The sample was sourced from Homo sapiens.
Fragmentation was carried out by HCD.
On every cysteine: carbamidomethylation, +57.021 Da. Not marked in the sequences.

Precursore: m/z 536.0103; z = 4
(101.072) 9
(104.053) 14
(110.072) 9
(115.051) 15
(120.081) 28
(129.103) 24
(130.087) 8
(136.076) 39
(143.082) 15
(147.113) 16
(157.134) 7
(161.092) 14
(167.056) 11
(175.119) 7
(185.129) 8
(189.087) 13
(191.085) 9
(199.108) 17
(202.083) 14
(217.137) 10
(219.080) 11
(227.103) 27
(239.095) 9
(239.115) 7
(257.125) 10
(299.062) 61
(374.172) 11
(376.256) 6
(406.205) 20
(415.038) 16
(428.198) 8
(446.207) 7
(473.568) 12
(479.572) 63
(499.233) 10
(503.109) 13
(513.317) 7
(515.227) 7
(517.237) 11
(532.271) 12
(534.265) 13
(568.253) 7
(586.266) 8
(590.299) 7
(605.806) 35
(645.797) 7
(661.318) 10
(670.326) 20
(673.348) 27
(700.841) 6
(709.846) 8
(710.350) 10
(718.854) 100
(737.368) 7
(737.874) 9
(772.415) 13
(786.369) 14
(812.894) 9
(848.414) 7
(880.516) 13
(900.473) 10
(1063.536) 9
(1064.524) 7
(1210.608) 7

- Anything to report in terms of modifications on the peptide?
  No, nothing to report.

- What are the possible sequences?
  GGSMLASTPEFYQVCHTKK
Reliability: 99%

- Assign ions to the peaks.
  y11++	718.854
y11+++	479.572
immonium Y	136.076
y9++	605.806
immonium F	120.081
y5+	673.348
int. PE	227.103
y1-H2O+	129.103
y10++	670.326
int. TP	199.108
y1+	147.113
b2+	115.051
int. ST-CO	161.092
b3+	202.083
immonium M	104.053
int. ST	189.087
y6+	772.415
y8++	532.271
int. SM	219.080
int. PEF	374.172
y10-H2O++	661.318
y7+	900.473
b6-H2O+	499.233
y11-H2O++ iso1	710.350
int. SM-CO	191.085
immonium H	110.072
y8+	1063.536
immonium Q	101.072
y13++	812.894
b7-H2O+	586.266
int. LA	185.129
y1-NH3+	130.087
y11-H2O++	709.846
b5-H2O+	428.198
int. HT	239.115
y4+	513.317
b5+	446.207
int. LA-CO	157.134
y9+	1210.608
y14++	848.414
y3+	376.256

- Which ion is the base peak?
  For m/z 718.854, the assignment is y11++: the last 11 residues (PEFYQVCHTKK), charge 2+.